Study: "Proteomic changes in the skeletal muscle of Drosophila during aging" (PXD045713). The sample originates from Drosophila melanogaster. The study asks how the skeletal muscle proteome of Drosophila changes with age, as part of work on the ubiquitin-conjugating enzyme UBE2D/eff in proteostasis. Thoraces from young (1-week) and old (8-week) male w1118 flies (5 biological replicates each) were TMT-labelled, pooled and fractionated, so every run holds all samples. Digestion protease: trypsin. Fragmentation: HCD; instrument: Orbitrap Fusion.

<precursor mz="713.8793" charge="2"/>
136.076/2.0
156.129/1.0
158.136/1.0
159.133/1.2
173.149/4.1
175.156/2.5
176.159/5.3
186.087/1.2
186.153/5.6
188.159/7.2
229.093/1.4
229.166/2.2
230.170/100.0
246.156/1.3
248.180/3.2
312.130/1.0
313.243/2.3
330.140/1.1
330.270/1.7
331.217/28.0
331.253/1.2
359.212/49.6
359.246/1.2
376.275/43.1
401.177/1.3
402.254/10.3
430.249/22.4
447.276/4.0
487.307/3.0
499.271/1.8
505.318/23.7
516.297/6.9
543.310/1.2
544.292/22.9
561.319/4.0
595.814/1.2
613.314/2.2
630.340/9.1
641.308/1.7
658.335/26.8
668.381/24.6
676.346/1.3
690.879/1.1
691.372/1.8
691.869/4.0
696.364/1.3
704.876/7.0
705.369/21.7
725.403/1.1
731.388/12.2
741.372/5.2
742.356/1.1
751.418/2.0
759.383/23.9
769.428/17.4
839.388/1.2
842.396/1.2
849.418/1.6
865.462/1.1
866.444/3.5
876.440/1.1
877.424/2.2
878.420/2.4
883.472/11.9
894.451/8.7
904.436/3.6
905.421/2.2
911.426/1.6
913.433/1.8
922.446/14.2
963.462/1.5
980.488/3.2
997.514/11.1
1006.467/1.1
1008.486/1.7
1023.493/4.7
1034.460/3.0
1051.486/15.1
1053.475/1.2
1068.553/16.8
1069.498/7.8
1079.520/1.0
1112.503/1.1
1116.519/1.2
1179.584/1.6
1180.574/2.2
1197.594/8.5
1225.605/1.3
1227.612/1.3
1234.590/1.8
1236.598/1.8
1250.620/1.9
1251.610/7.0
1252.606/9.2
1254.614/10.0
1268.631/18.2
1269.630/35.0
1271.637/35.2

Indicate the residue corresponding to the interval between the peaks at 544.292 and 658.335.
The distance between the peaks is 114.043, which fits the residue mass of asparagine (N), 114.043.

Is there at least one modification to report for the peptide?
Yes, list a TMT 6/10/11-plex tag on the N-terminus and a TMT 6/10/11-plex tag on K8.

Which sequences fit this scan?
- [TMT6plex]-EANNTYEK[TMT6plex] 99%

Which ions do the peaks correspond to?
136.076 -> Imm-Y; 186.087 -> internal AN; 229.093 -> internal NN; 230.170 -> whole tag; 312.130 -> internal NNT-H2O; 330.140 -> internal NNT; 331.217 -> a1; 359.212 -> b1; 359.246 -> y1-NH3; 376.275 -> y1; 401.177 -> internal ANNT; 402.254 -> a2; 430.249 -> b2; 487.307 -> y2-H2O; 505.318 -> y2; 516.297 -> a3; 544.292 -> b3; 630.340 -> a4; 641.308 -> b4-NH3; 658.335 -> b4; 668.381 -> y3; 704.876 -> p-H2O²⁺; 705.369 -> p-NH3²⁺; 731.388 -> a5; 741.372 -> b5-H2O; 742.356 -> b5-NH3; 751.418 -> y4-H2O; 759.383 -> b5; 769.428 -> y4; 865.462 -> y5-H2O; 866.444 -> y5-NH3; 883.472 -> y5; 894.451 -> a6; 904.436 -> b6-H2O; 905.421 -> b6-NH3; 922.446 -> b6; 980.488 -> y6-NH3; 997.514 -> y6; 1023.493 -> a7; 1034.460 -> b7-NH3; 1051.486 -> b7; 1068.553 -> y7